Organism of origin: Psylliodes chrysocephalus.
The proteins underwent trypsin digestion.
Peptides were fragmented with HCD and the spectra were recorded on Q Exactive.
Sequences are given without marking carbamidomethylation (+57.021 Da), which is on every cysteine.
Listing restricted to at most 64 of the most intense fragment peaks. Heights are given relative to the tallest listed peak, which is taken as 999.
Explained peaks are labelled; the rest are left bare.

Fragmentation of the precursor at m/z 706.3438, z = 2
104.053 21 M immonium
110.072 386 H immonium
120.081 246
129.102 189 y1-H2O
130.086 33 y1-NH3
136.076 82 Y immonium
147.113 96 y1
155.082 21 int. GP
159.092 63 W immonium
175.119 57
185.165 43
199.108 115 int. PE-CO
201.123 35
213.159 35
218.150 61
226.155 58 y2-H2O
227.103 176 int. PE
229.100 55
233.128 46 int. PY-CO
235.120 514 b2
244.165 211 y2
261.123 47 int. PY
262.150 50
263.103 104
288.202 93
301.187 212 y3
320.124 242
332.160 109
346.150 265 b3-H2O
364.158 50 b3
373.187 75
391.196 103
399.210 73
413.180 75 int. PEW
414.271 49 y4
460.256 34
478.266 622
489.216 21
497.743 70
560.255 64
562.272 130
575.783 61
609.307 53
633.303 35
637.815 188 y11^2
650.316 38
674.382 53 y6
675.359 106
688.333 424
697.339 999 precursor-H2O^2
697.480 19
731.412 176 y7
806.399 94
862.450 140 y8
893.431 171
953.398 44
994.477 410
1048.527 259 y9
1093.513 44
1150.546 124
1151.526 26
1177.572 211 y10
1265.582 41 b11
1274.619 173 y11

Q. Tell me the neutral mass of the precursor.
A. A neutral mass of 1410.673 Da follows from (m/z − 1.00728) × 2.

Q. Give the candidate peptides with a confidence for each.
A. HPEWMGPYLGPK 99%